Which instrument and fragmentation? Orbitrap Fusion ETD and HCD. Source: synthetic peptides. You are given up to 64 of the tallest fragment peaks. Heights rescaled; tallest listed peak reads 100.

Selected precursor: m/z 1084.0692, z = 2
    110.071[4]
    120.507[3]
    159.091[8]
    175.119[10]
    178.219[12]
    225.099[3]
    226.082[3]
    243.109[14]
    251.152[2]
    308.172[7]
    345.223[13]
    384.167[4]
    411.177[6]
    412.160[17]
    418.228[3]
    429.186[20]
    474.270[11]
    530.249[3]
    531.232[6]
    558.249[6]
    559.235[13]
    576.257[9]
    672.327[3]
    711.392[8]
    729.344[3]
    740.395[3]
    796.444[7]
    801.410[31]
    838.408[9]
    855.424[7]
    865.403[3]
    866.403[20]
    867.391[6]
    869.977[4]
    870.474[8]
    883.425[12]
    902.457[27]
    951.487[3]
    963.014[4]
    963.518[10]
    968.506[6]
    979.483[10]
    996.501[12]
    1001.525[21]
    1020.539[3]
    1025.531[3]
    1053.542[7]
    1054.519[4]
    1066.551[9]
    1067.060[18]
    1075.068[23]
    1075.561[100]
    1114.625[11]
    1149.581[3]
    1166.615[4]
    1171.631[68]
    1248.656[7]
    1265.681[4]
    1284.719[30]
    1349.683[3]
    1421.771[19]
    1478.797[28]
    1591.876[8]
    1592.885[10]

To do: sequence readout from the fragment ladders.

Precursor at m/z 1084.0692 and 2+, hence neutral mass 2166.124 Da.

y series read C-terminus first; origin at water plus a proton (19.018):
y1 175.119: +156.101 = R
y3 345.223: +170.104 = a gap, perhaps A + V, or G + L/I
y4 474.270: +129.047 = E
y(n) 801.410: +327.140 = residues left unassigned
y(n) 902.457: +101.047 = T
y(n) 1001.525: +99.068 = V
y(n) 1114.625: +113.100 = L/I
y(n) 1171.631: +57.006 = G
y(n) 1284.719: +113.088 = L/I
y(n) 1421.771: +137.052 = H
y(n) 1478.797: +57.026 = G
y(n) 1591.876: +113.079 = L/I
From the final y ion to the whole peptide (MH+): 575.26 = residues left unassigned

Series: b; read from: N-terminus; start: a proton (1.007):
b2 243.109: +242.102 = a gap, perhaps N + Q
b3 429.186: +186.077 = W
b4 576.257: +147.071 = F
b(n) 883.425: +307.168 = residues left unassigned
b(n) 996.501: +113.076 = L/I
b(n) 1166.615: +170.114 = a gap, perhaps A + V, or G + L/I
b(n) 1265.681: +99.066 = V

Together the steps give [242.102 Da]WFLGHLGLVT[327.140 Da]E[170.104 Da]R, with each open stretch written as its mass. Mass does not tell L from I, so L stands for either.

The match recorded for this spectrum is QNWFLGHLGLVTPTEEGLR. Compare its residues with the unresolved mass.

Gap 242.102 -> QN (242.102)
Gap 327.140 -> PTE (327.143)
Gap 170.104 -> GL (170.106)
The whole peptide comes to 2166.122 Da, against 2166.124 measured.

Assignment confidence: very strong, 99%
Peak annotations:
175.119	y1
345.223	y3
474.270	y4
801.410	y7
902.457	y8
1001.525	y9
1114.625	y10
1171.631	y11
1284.719	y12
1421.771	y13
711.392	y13^2+
1478.797	y14
1591.876	y15
796.444	y15^2+
869.977	y16^2+
963.014	y17^2+
243.109	b2
429.186	b3
576.257	b4
883.425	b7
996.501	b8
1166.615	b10
1265.681	b11
225.099	b2-H2O
226.082	b2-NH3
411.177	b3-H2O
412.160	b3-NH3
558.249	b4-H2O
559.235	b4-NH3
729.344	b6-NH3
865.403	b7-H2O
866.403	b7-NH3
979.483	b8-NH3
1149.581	b10-NH3
1248.656	b11-NH3
1349.683	b12-NH3
855.424	a7
968.506	a8
1075.068	precursor-H2O^2+
1075.561	precursor-NH3^2+
251.152	internal HL
308.172	internal LGH
110.071	immonium H
159.091	immonium W
867.391	b7-NH3 isotope
1592.885	y15 isotope